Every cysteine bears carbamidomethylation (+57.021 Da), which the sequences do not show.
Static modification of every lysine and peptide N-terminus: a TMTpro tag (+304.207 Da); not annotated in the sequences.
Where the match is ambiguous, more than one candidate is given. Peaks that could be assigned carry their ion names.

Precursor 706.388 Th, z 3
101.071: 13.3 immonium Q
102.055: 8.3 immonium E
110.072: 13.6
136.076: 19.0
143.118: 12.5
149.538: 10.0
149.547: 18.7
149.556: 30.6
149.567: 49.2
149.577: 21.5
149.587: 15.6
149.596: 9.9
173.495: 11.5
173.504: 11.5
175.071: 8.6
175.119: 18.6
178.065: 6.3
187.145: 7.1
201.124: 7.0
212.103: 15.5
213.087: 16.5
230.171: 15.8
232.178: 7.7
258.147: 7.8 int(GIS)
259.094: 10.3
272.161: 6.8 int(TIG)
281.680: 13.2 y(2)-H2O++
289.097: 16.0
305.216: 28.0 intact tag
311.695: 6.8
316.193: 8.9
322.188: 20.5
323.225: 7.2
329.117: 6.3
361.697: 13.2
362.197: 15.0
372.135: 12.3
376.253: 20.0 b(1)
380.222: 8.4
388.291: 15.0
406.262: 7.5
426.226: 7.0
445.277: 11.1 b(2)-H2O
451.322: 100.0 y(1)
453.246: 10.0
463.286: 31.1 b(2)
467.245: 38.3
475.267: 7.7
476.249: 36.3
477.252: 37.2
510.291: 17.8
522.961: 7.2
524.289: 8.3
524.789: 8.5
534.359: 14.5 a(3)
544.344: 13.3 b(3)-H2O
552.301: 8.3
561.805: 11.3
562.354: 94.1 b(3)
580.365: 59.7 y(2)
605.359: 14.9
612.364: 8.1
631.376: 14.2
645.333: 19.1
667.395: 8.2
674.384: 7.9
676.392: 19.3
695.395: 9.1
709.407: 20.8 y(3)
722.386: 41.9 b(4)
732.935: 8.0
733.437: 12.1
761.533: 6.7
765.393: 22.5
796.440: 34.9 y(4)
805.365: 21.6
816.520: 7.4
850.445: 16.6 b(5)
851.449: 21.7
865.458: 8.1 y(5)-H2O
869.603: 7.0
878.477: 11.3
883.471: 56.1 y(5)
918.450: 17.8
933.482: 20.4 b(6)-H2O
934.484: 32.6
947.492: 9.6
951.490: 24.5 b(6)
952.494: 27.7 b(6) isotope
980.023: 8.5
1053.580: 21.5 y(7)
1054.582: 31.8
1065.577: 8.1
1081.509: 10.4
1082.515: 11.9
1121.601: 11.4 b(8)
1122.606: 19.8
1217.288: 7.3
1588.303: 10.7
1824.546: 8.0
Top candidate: ASVCQTIGISSEEK 99%
PTMs: only the fixed ones; Molecular formula: C77[13C]14H155N19[15N]4O31S; Calculated mass: 2116.1331 Da; Share of listed intensity explained: 40%; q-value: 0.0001; Protein match: Structural maintenance of chromosomes flexible hinge domain-containing protein 1 (Smchd1, Q6P5D8); Protein positions: 58-71; Protein's organism: Mus musculus; Precursor neutral mass: 2116.142 Da; Order not fixed by the main ion series: none

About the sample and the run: The sample was sourced from Mus musculus. Proteins were proteolysed with trypsin. Spectra were recorded on Orbitrap Fusion using HCD fragmentation.